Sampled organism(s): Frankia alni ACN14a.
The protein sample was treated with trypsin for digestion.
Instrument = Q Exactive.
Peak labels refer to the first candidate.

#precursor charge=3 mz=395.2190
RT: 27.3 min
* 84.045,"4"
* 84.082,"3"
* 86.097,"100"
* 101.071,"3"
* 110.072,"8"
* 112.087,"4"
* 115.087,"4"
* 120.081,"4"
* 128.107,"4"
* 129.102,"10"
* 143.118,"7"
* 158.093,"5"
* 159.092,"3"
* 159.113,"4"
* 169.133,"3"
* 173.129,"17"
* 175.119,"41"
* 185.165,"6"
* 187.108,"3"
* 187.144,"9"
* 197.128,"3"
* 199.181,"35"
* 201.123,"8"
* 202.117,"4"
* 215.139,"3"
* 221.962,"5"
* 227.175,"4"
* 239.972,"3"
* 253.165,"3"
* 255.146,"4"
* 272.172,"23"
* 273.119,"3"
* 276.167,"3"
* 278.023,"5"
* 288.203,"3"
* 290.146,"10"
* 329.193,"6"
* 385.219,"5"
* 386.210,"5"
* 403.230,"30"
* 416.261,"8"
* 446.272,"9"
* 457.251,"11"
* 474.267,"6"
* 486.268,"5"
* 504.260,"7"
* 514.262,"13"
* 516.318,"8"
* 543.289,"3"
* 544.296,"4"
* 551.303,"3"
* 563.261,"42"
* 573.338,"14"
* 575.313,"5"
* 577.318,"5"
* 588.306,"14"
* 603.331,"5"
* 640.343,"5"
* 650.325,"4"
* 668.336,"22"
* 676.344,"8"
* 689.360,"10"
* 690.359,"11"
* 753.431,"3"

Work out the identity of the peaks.
175.119 = y1 +R, 290.146 = y2 +D, 403.230 = y3 +L, 202.117 = y3++, 516.318 = y4 +L, 573.338 = y5 +G, 385.219 = b3 +IRD, 514.262 = b4 +E, 668.336 = b6 +PG, 158.093 = y1-NH3, 273.119 = y2-NH3, 253.165 = b2-NH3, 650.325 = b6-H2O, 486.268 = a4, 640.343 = a6, 199.181 = internal LL-CO, 227.175 = internal LL, 84.045 = immonium E-H2O, 86.097 = immonium L/I, 112.087 = immonium R-NH3

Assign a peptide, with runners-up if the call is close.
IRDEPGLLDR
Conf.: 99%

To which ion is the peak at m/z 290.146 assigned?
The m/z 290.146 peak is y2, meaning the last 2 residues (DR), charge 1+.